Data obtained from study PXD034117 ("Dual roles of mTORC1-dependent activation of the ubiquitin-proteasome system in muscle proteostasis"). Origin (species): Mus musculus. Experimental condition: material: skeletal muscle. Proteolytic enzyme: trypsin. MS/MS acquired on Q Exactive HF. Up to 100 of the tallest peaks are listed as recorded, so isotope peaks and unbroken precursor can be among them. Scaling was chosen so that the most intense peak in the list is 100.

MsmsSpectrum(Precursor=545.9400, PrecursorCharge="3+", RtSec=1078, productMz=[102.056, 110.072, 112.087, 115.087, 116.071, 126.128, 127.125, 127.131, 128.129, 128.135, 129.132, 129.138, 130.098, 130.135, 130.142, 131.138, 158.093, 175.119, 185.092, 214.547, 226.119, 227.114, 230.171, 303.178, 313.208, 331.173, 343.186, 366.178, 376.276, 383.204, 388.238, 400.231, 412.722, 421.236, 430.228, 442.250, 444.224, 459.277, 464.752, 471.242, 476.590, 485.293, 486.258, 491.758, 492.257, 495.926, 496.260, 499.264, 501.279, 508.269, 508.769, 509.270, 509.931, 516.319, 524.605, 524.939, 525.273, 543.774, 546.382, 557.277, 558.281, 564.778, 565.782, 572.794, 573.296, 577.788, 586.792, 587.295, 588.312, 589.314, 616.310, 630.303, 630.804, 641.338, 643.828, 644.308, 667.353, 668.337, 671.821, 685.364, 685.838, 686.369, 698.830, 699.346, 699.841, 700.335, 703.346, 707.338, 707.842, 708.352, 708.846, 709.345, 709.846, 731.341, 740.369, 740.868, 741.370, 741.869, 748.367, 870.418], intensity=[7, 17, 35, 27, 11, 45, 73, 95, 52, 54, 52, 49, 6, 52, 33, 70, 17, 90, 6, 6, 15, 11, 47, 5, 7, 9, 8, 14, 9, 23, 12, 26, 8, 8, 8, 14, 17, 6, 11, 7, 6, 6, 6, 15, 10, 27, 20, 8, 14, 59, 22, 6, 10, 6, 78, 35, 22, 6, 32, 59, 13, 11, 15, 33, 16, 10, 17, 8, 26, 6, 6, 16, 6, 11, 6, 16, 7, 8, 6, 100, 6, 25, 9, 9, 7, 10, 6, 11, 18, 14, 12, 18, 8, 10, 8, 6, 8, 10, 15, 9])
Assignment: [TMT6plex]-M[Oxidation]EDSSRPSTPQR (confident, 99%)
Calculated monoisotopic mass: 1634.7885 Da | Error: +5.9 ppm | Share of listed intensity explained: 71%
Ions assigned:
175.119	y_1
303.178	y_2
400.231	y_3
501.279	y_4
588.312	y_5
685.364	y_6
343.186	y_6++
421.236	y_7++
464.752	y_8++
508.269	y_9++
565.782	y_10++
630.303	y_11++
731.341	b_11++
158.093	y_1-NH3
383.204	y_3-NH3
667.353	y_6-H2O
668.337	y_6-NH3
412.722	y_7-NH3++
499.264	y_9-H2O++
442.250	b_2-CH4SO
557.277	b_3-CH4SO
644.308	b_4-CH4SO
524.605	prec-CH4SO+++
185.092	internal-PS
226.119	internal-PQ
331.173	internal-SSR
102.056	imm. E
112.087	imm. R-NH3
230.171	whole tag
126.128	reporter ion
127.125	reporter ion
127.131	reporter ion
128.129	reporter ion
128.135	reporter ion
129.132	reporter ion
129.138	reporter ion
130.135	reporter ion
130.142	reporter ion
131.138	reporter ion
508.769	y_9++ isotope
509.270	y_9++ 2nd isotope
524.939	prec-CH4SO+++ isotope
525.273	prec-CH4SO+++ 2nd isotope
558.281	b_3-CH4SO isotope
589.314	y_5 isotope
630.804	y_11++ isotope
686.369	y_6 isotope